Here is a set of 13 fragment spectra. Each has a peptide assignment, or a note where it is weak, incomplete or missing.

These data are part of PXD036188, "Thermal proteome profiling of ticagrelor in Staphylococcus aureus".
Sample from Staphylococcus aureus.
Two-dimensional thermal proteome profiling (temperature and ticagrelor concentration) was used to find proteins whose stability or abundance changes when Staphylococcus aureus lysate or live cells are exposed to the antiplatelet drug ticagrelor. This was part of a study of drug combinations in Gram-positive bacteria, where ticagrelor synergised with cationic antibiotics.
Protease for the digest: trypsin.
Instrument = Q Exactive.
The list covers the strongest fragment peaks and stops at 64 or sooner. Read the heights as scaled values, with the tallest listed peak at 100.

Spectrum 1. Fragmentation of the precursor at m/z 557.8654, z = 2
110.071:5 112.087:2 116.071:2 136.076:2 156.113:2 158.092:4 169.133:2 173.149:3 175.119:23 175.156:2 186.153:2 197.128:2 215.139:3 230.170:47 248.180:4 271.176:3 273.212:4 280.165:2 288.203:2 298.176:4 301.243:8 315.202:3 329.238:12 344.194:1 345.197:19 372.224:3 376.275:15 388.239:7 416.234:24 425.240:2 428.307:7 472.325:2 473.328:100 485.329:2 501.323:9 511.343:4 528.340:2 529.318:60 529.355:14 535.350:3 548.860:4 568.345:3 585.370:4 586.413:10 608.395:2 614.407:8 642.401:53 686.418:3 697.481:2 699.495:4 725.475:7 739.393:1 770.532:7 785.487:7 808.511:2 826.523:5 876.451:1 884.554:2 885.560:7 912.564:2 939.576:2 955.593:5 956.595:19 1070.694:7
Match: [TMT6plex]-VVTPVTIR at M+1 (0.99)
PTMs: a TMT 6/10/11-plex tag on the N-terminus
Calculated mass: 1112.7120 Da
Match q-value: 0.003
Peak labels:
- 230.170: tag ion
- 175.119: y1
- 529.355: b3
- 329.238: b1
- 301.243: a1
- 785.487: y7
- 428.307: b2
- 725.475: b5
- 826.523: b6
- 585.370: y5
- 158.092: y1-17
- 511.343: b3-18
- 686.418: y6
- 271.176: y2-17
- 372.224: y3-17
- 568.345: y5-17
- 808.511: b6-18
- 112.087: imm(R-17)
- 697.481: a5
- 288.203: y2
- 608.395: b4-18

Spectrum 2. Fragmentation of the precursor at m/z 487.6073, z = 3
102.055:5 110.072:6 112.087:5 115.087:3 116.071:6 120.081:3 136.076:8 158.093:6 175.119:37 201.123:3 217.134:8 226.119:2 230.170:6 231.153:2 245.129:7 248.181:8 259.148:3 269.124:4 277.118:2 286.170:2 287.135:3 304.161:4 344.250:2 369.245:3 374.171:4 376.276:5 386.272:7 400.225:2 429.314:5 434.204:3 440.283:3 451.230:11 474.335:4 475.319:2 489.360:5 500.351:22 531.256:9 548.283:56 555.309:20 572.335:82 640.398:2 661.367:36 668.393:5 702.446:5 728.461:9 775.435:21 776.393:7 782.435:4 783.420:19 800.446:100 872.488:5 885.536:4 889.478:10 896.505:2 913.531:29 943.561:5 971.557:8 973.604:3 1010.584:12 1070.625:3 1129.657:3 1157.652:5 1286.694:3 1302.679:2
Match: [TMT6plex]-RADIDLPFER (0.99)
PTMs: a TMT 6/10/11-plex tag on the N-terminus
Calculated mass: 1459.7986 Da
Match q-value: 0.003
Protein: Flotillin-like protein FloA (floA, Q99TS3)
Termini: one end was not made by the enzyme
Peak labels:
- 800.446: b5
- 572.335: b3
- 548.283: y4
- 175.119: y1
- 661.367: y5
- 913.531: b6
- 555.309: b3-17
- 783.420: b5-17
- 1010.584: b7
- 451.230: y3
- 889.478: y7
- 531.256: y4-17
- 217.134: int PF-28
- 776.393: y6
- 245.129: int PF
- 386.272: b1
- 158.093: y1-17
- 230.170: tag ion
- 102.055: imm(E)
- 429.314: a2
- 112.087: imm(R-17)
- 668.393: b4-17
- 1157.652: b8
- 374.171: int PFE
- 782.435: b5-18
- 304.161: y2
- 885.536: a6
- 287.135: y2-17
- 1129.657: a8
- 120.081: imm(F)
- 434.204: y3-17
- 440.283: b2-17
- 1286.694: b9
- 277.118: int FE
- 226.119: y3^2
- 896.505: b6-17

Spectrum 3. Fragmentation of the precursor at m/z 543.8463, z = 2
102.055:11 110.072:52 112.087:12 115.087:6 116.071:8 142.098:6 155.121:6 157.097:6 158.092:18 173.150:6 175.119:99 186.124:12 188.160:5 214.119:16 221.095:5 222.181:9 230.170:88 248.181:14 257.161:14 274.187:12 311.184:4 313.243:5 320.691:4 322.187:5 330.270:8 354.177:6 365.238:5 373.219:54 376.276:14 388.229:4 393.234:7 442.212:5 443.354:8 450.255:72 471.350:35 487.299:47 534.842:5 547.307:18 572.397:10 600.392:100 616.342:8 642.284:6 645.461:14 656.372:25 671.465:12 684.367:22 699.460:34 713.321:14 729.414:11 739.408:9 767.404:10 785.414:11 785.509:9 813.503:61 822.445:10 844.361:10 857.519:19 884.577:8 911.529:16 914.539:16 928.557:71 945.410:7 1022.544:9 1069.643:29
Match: K[TMT6plex]LEVNVR (0.90)
PTMs: a TMT 6/10/11-plex tag on K1
Calculated mass: 1085.6760 Da
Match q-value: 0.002
Peak labels:
- 600.392: b3
- 175.119: y1
- 230.170: tag ion
- 813.503: b5
- 487.299: y4
- 471.350: b2
- 699.460: b4
- 158.092: y1-17
- 257.161: y2-17
- 112.087: imm(R-17)
- 274.187: y2
- 671.465: a4
- 102.055: imm(E)
- 572.397: a3
- 785.509: a5
- 616.342: y5
- 330.270: a1
- 443.354: a2
- 534.842: p-18^2
- 388.229: y3

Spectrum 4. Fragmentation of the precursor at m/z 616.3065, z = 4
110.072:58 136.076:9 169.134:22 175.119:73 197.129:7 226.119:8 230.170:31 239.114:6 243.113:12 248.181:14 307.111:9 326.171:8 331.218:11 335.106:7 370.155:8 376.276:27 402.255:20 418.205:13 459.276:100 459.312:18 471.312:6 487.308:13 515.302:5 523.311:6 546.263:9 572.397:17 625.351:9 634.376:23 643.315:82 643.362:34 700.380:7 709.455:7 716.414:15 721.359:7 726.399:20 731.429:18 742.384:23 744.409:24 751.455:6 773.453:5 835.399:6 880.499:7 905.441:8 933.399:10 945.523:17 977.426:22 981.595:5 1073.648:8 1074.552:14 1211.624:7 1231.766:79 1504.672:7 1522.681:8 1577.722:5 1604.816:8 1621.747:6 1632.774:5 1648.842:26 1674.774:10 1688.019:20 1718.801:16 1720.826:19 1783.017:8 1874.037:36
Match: [TMT6plex]-TAGPSTPVEITGINDVPQAGDR and a calcium ion in place of two protons (+37.947 Da), position not fixed by the fragments (0.90)
Protein: Translation initiation factor IF-2 (infB, P65133)
Peak labels:
- 459.276: b3
- 643.315: y6
- 175.119: y1
- 643.362: b5
- 230.170: tag ion
- 744.409: b6
- 742.384: y7
- 169.134: int PV-28
- 726.399: b6-18
- 402.255: b2
- 1720.826: b15
- 1718.801: y16
- 716.414: a6
- 418.205: y4
- 331.218: b1
- 625.351: b5-18
- 546.263: y5
- 1522.681: y14
- 226.119: int PQ
- 326.171: int PVE
- 197.129: int PV
- 1504.672: y14-18
- 1621.747: y15

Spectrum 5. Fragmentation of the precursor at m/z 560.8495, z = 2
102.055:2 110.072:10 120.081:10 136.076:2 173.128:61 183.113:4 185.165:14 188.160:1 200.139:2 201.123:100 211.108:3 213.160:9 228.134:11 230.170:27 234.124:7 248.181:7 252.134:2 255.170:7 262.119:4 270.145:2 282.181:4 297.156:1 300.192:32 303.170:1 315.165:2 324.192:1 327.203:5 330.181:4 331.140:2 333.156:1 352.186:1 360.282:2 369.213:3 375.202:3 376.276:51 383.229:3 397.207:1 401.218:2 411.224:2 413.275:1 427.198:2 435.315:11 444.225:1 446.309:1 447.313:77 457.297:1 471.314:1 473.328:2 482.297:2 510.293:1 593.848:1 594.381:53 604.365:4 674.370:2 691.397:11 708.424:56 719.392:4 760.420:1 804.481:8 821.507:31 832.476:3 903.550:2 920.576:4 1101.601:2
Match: SLVLNFAK[TMT6plex] (0.99)
PTMs: a TMT 6/10/11-plex tag on K8
Calculated mass: 1119.6855 Da
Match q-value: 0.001
Peak labels:
- 201.123: b2
- 447.313: y2
- 173.128: a2
- 708.424: y4
- 594.381: y3
- 376.276: y1
- 300.192: b3
- 821.507: y5
- 230.170: tag ion
- 185.165: int LV-28
- 228.134: int LN
- 691.397: y4-17
- 120.081: imm(F)
- 213.160: int LV
- 804.481: y5-17
- 234.124: int NF-28
- 327.203: int VLN
- 262.119: int NF
- 920.576: y6
- 183.113: b2-18
- 282.181: b3-18
- 375.202: int LNF
- 200.139: int LN-28
- 903.550: y6-17
- 510.293: b5-17
- 333.156: int NFA
- 413.275: b4

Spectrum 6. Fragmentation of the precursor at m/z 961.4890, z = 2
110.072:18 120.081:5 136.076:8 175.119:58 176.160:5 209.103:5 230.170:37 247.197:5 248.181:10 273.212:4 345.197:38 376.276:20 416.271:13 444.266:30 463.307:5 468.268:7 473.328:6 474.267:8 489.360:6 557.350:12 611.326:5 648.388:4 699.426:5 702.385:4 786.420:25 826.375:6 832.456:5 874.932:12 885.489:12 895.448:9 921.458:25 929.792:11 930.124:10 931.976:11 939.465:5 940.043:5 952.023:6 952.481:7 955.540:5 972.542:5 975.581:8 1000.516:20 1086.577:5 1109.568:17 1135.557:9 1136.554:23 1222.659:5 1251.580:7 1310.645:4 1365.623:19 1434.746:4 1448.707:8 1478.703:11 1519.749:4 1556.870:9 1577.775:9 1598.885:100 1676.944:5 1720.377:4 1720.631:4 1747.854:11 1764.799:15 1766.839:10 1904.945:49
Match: [TMT6plex]-DVINDVDYFHALDR at M+1 (0.99)
PTMs: a TMT 6/10/11-plex tag on the N-terminus
Calculated mass: 1919.9580 Da
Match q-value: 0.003
Peak labels:
- 175.119: y1
- 345.197: b1
- 230.170: tag ion
- 444.266: b2
- 786.420: b5
- 921.458: y7
- 1136.554: y9 M+1
- 1000.516: b7
- 110.072: imm(H)
- 416.271: a2
- 557.350: b3
- 885.489: b6
- 1135.557: y9
- 474.267: y4
- 136.076: imm(Y)
- 952.481: p-17^2
- 120.081: imm(F)
- 611.326: y5
- 1310.645: b9

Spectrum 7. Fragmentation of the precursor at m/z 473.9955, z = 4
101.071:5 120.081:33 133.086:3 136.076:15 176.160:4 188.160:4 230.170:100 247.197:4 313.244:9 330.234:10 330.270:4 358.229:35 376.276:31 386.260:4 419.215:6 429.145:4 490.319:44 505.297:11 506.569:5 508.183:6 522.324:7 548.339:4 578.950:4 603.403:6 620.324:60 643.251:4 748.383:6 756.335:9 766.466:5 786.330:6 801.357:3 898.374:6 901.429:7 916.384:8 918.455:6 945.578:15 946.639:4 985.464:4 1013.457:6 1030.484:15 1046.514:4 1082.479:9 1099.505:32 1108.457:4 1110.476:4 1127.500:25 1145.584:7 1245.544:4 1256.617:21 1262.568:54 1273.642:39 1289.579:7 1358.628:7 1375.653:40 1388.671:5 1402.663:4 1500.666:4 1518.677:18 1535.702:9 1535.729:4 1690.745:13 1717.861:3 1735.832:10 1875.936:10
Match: unassigned

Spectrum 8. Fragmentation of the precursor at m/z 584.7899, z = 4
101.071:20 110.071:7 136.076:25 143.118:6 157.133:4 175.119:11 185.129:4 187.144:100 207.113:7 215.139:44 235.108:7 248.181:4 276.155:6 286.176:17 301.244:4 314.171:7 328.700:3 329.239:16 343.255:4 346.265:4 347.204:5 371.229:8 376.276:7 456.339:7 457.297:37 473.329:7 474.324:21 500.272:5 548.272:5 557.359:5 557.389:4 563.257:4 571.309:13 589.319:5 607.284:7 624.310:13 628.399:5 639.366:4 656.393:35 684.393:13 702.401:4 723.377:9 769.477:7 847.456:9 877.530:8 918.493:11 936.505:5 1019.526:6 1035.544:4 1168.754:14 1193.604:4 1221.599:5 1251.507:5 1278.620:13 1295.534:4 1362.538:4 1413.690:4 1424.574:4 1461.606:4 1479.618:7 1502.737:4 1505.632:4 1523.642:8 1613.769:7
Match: [TMT6plex]-VQQAIVEGETYQVNYTAR and a calcium ion in place of two protons (+37.947 Da), position not fixed by the fragments (0.90)
Peak labels:
- 457.297: b2
- 656.393: b4
- 136.076: imm(Y)
- 101.071: imm(Q)
- 329.239: b1
- 624.310: y5
- 175.119: y1
- 723.377: y6
- 607.284: y5-17
- 1613.769: b12
- 769.477: b5
- 628.399: a4
- 1221.599: b9
- 557.359: a3
- 347.204: y3
- 1193.604: a9
- 639.366: b4-17
- 301.244: a1
- 1035.544: b7

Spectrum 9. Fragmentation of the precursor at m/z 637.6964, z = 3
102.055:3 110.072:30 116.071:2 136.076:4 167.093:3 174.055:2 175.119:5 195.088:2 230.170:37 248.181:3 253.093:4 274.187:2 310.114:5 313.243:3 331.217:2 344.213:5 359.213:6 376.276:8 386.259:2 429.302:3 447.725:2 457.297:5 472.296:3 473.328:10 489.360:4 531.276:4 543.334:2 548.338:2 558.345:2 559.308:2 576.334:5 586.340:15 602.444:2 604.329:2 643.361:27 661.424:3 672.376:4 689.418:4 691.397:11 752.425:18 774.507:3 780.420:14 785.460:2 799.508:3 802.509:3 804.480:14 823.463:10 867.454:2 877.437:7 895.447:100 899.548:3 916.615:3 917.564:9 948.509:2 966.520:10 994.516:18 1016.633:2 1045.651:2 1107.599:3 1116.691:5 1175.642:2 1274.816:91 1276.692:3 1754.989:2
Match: [TMT6plex]-NIEGHDVLLW[Dioxidation]K[TMT6plex]P (0.90)
PTMs: a TMT 6/10/11-plex tag on the N-terminus, dioxidation on W10 and a TMT 6/10/11-plex tag on K11
Calculated mass: 1910.0667 Da
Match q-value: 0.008
Protein: Uncharacterized N-acetyltransferase SAV1176 (SAV1176, Q931T2)
Peak labels:
- 895.447: b6
- 230.170: tag ion
- 110.072: imm(H)
- 643.361: b4
- 994.516: b7
- 752.425: a5
- 586.340: b3
- 780.420: b5
- 804.480: y4
- 691.397: y3
- 966.520: a7
- 473.328: y2
- 917.564: y5
- 877.437: b6-18
- 344.213: b1
- 457.297: b2
- 576.334: int W[Dioxidation]K[TMT6plex]
- 310.114: int GHD
- 253.093: int HD
- 689.418: int LW[Dioxidation]K[TMT6plex]
- 1107.599: b8
- 102.055: imm(E)
- 167.093: int GH-28
- 429.302: a2
- 1016.633: y6
- 195.088: int GH
- 558.345: a3
- 116.071: y1
- 867.454: a6
- 548.338: int W[Dioxidation]K[TMT6plex]-28

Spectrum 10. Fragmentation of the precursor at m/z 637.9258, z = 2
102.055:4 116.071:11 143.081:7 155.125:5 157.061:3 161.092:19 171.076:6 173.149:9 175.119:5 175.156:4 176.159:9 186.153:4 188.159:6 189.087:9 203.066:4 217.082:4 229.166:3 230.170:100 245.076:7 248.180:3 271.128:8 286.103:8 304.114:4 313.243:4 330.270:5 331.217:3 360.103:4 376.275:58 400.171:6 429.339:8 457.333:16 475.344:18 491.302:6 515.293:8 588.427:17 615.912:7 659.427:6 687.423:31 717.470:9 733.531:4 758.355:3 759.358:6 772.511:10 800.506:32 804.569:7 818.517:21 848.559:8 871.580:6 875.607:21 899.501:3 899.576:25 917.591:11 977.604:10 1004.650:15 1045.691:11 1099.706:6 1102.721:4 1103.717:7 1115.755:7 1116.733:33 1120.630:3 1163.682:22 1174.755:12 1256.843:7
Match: K[TMT6plex]VTELVK[TMT6plex] (0.80); [TMT6plex]-KVTELVK[TMT6plex] (0.10)
Peak labels for the leading candidate:
- 230.170: tag ion
- 376.275: y1
- 800.506: b5
- 687.423: b4
- 899.576: b6
- 818.517: y5
- 475.344: y2
- 588.427: y3
- 457.333: b2
- 917.591: y6
- 772.511: a5
- 717.470: y4
- 429.339: a2
- 659.427: a4
- 871.580: a6
- 330.270: a1
- 102.055: imm(E)

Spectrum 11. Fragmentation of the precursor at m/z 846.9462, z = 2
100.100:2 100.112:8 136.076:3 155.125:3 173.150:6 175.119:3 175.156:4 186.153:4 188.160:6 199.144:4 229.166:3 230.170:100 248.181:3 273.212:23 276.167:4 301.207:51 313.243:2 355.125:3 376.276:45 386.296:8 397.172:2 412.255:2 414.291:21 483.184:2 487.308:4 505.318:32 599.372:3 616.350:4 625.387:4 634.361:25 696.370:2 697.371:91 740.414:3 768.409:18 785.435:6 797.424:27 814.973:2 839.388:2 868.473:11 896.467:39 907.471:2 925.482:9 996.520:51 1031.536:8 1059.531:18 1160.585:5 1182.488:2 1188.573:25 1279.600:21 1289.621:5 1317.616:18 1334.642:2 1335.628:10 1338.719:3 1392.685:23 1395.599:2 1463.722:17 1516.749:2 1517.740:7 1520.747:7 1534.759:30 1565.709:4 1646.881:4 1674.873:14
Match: [TMT6plex]-ALEGD[Dehydrated]AQYEEK[TMT6plex] (0.65); [TMT6plex]-ALE[Dehydrated]GDAQYEEK[TMT6plex] (0.25)
Protein: Elongation factor Tu (tuf, P64028)
Peak labels for the leading candidate:
- 230.170: tag ion
- 697.371: b5
- 301.207: b1
- 996.520: y6
- 376.276: y1
- 896.467: b7
- 505.318: y2
- 797.424: y4
- 1188.573: b9
- 634.361: y3
- 273.212: a1
- 1392.685: y10
- 1279.600: y9
- 414.291: b2
- 1059.531: b8
- 768.409: b6
- 1317.616: b10
- 868.473: a7
- 925.482: y5
- 386.296: a2
- 1031.536: a8
- 1289.621: a10
- 1160.585: a9
- 616.350: y3-18
- 487.308: y2-18
- 136.076: imm(Y)
- 740.414: a6
- 355.125: int EGD[Dehydrated]A
- 907.471: y5-18
- 397.172: int LEGD[Dehydrated]

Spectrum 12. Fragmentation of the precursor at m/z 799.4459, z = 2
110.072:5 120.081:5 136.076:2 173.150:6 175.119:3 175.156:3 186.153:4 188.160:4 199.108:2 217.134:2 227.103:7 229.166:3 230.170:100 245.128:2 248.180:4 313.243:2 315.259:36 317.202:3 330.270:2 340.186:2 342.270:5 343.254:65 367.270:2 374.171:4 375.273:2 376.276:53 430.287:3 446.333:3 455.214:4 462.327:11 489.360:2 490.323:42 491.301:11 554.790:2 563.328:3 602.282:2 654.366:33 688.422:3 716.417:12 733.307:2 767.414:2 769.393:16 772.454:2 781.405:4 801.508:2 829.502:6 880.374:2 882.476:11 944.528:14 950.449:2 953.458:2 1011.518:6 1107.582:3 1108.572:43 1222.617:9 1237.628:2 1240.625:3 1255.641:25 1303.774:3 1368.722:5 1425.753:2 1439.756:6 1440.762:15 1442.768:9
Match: [TMT6plex]-IFPEIDYDK[TMT6plex] (0.99)
PTMs: a TMT 6/10/11-plex tag on the N-terminus and a TMT 6/10/11-plex tag on K9
Calculated mass: 1596.8805 Da
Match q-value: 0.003
Protein: Large ribosomal subunit protein uL5 (rplE, Q99S33)
Termini: one end was not made by the enzyme
Peak labels:
- 230.170: tag ion
- 343.254: b1
- 376.276: y1
- 1108.572: y7
- 490.323: b2
- 315.259: a1
- 654.366: y3
- 1255.641: y8
- 769.393: y4
- 944.528: b6
- 716.417: b4
- 462.327: a2
- 882.476: y5
- 491.301: y2
- 1222.617: b8
- 227.103: int PE
- 829.502: b5
- 1011.518: y6
- 120.081: imm(F)
- 374.171: int FPE
- 455.214: int PEID
- 688.422: a4
- 1107.582: b7
- 199.108: int PE-28
- 733.307: int PEIDYD
- 554.790: y7^2
- 340.186: int PEI
- 801.508: a5
- 245.128: int FP
- 136.076: imm(Y)
- 217.134: int FP-28
- 1237.628: y8-18

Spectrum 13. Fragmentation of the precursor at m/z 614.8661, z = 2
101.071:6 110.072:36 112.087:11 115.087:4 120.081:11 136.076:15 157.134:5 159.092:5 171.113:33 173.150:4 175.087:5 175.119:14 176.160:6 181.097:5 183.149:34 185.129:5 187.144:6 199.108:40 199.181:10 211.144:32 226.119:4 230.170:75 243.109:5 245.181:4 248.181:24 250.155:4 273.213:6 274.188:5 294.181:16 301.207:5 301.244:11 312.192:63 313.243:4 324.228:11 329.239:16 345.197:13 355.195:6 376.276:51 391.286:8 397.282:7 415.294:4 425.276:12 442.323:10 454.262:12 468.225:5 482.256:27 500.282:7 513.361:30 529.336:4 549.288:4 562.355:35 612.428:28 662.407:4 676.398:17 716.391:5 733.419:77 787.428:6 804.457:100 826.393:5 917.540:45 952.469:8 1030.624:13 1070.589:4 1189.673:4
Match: TPIIAGNWK[TMT6plex] (0.99)
PTMs: a TMT 6/10/11-plex tag on K9
Calculated mass: 1227.7178 Da
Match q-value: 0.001
Peak labels:
- 804.457: y5
- 733.419: y4
- 230.170: tag ion
- 312.192: b3
- 376.276: y1
- 917.540: y6
- 199.108: b2
- 562.355: y2
- 183.149: int PI-28
- 171.113: a2
- 211.144: int PI
- 676.398: y3
- 294.181: b3-18
- 1030.624: y7
- 425.276: b4
- 324.228: int PII
- 397.282: a4
- 787.428: y5-17
- 243.109: int AGN
- 159.092: imm(W)
- 181.097: b2-18
- 185.129: int IA
- 716.391: y4-17
- 157.134: int IA-28